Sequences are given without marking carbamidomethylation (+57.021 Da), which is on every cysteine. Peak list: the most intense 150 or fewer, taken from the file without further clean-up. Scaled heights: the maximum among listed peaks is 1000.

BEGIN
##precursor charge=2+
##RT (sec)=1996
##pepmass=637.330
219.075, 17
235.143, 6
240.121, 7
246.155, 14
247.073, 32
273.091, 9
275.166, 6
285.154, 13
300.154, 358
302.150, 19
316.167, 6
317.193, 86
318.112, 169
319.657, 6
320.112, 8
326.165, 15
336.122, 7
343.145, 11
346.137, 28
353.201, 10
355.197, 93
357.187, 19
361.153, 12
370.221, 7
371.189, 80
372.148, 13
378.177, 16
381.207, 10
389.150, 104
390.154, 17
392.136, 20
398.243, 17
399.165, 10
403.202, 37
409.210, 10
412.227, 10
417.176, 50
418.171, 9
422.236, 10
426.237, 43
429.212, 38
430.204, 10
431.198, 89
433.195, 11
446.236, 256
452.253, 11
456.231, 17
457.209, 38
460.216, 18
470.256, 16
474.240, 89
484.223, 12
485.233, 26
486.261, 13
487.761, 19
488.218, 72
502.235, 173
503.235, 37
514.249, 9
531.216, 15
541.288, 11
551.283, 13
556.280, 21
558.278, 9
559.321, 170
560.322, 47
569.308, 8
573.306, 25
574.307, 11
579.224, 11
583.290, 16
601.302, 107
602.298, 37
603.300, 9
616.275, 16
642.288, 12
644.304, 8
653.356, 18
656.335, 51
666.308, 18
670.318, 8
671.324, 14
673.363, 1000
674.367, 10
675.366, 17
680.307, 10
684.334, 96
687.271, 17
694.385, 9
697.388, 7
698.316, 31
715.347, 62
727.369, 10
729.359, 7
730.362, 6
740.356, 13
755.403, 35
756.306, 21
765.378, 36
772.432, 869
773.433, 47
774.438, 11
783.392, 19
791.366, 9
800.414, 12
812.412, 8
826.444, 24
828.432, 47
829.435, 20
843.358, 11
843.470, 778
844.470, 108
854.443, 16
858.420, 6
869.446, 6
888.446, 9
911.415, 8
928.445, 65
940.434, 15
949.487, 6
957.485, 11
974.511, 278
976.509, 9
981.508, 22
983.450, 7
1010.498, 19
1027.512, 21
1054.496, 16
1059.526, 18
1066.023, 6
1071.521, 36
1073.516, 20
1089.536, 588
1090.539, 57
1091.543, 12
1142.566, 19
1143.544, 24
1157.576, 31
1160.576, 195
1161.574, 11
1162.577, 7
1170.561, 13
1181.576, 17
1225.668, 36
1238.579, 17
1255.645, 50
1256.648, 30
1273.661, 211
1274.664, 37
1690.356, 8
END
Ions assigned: 246.155 = y2, 317.193 = y3, 446.236 = y4, 559.321 = y5, 673.363 = y6, 772.432 = y7, 843.470 = y8, 422.236 = y8²⁺, 974.511 = y9, 487.761 = y9²⁺, 1089.536 = y10, 1160.576 = y11, 300.154 = b3, 431.198 = b4, 502.235 = b5, 601.302 = b6, 715.347 = b7, 828.432 = b8, 429.212 = y4-NH3, 656.335 = y6-NH3, 755.403 = y7-NH3, 826.444 = y8-NH3, 1071.521 = y10-H2O, 1142.566 = y11-H2O, 1143.544 = y11-NH3, 484.223 = b5-H2O, 583.290 = b6-H2O, 698.316 = b7-NH3, 1010.498 = b10-H2O, 403.202 = a4, 474.240 = a5, 573.306 = a6, 1273.661 = p, 285.154 = int(AVN), 318.112 = int(ADM), 389.150 = int(ADMA), 398.243 = int(AVNI), 390.154 = int(ADMA) 13C, 503.235 = b5 13C, 560.322 = y5 13C, 574.307 = a6 13C, 674.367 = y6 13C, 773.433 = y7 13C, 774.438 = y7 13C2, 829.435 = b8 13C, 844.470 = y8 13C, 1090.539 = y10 13C, 1091.543 = y10 13C2, 1161.574 = y11 13C, 1162.577 = y11 13C2, 1274.664 = p 13C
Candidate: LADMAVNIEAAR
Estimated probability: 99%
Modified residues: none | Matched intensity: 78% | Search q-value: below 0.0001 | Measured neutral mass: 1272.645 Da | Residues whose order the peaks leave open: A11-R12
Probable second peptide in the scan: MDVYVDEFQK [z=2] - 247.073 = b2, 551.283 = y4, 666.308 = y5, 765.378 = y6, 928.445 = y7, 1027.512 = y8

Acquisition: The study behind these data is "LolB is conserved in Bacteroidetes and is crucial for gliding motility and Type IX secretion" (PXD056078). Organism: Flavobacterium johnsoniae. Outer membrane fractions of Flavobacterium johnsoniae wild type and lolA1 or lolB1 deletion strains grown in rich CYE medium were compared by label-free proteomics. The aim was to see which outer membrane proteins and lipoproteins, especially gliding and Type IX secretion components, depend on LolA1 and LolB1. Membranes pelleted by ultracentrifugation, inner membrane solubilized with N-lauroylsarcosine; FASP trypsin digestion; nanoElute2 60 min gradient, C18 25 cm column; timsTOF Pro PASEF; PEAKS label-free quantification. The proteins had been digested by trypsin. Run on timsTOF Pro.